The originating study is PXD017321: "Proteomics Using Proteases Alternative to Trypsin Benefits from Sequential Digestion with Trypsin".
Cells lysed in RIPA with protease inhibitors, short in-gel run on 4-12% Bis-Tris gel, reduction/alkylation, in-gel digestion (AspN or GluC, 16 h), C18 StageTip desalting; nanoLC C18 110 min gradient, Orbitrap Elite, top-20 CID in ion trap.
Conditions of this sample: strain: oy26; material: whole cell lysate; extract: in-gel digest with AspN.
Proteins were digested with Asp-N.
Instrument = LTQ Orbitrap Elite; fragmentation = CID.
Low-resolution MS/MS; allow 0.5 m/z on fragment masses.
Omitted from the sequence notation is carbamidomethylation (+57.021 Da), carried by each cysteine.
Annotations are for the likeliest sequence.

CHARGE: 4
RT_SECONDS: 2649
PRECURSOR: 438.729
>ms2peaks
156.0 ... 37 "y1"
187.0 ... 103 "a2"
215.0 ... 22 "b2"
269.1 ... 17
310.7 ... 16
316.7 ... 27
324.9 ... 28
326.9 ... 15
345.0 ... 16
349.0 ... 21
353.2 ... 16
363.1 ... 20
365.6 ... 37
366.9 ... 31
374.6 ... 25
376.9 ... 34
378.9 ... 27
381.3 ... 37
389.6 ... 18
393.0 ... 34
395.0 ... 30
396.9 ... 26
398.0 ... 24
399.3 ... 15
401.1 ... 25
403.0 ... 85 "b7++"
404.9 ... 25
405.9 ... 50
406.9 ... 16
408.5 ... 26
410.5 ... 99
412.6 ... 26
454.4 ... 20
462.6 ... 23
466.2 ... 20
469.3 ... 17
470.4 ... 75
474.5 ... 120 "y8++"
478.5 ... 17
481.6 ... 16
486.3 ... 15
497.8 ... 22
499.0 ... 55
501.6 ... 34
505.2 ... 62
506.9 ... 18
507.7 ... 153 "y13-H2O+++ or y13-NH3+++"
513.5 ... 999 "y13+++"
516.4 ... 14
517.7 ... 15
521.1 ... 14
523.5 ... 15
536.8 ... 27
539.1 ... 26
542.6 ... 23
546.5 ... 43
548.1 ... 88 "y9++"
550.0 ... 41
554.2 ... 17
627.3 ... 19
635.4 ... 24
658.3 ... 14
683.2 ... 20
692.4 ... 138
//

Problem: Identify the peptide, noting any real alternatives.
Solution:
#1 DVERGTFSQRHAVLH - firm, 99%

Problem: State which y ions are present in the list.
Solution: y1, y8, y9 and y13.

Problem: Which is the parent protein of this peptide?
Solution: 2-oxoglutarate dehydrogenase, mitochondrial (kgd1, O74378), residues 670 to 684.

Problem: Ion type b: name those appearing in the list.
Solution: b2 and b7.

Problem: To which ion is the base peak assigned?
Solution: Identity of m/z 513.5: y13+++ - the last 13 residues (ERGTFSQRHAVLH), charge 3+.